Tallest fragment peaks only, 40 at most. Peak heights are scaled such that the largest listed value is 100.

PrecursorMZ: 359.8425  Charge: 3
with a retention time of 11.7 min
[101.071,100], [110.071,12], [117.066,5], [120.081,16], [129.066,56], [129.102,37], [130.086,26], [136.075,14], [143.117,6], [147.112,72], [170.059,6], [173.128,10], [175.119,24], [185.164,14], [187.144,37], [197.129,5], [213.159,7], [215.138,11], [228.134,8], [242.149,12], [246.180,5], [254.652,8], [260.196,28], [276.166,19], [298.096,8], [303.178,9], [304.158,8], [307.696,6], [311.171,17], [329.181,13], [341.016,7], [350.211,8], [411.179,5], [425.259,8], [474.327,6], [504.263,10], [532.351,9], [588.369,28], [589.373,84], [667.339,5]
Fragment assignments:
* 175.119 = y1
* 276.166 = y2
* 136.075 = immonium Y
* 110.071 = immonium H
* 411.179 = b3
* 667.339 = y5
Peptide candidates:
1) LC[+57.0215]HIYDTR: 90%
Modifications: carbamidomethylation on C2 | Formula: C46H72N14O14S | Monoisotopic mass: 1076.5073 Da | Precursor error: -1.5 ppm | Observed mass: 1076.506 Da | Order taken from the database: L1-H3, I4-D6

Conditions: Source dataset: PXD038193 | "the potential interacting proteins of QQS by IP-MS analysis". The sample was taken from Arabidopsis thaliana. The sample: material: anthers; time: flower stage 12-15; genotype: wild type; extract: anti-FLAG immunoprecipitation. enzyme=trypsin. Spectra were acquired by HCD fragmentation; the instrument was LTQ.